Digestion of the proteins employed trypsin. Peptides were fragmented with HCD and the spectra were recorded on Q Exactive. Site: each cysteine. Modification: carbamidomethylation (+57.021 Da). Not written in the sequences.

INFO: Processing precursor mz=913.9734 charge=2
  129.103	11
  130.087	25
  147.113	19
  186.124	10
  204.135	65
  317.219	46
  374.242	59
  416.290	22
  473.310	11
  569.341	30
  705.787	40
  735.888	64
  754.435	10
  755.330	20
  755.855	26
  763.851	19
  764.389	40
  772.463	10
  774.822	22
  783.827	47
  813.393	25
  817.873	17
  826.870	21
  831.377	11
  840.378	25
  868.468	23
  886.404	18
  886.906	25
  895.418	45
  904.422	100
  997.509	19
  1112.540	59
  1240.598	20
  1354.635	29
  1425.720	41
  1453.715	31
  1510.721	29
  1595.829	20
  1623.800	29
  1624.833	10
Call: no reliable match
Measured neutral mass: 1825.932 Da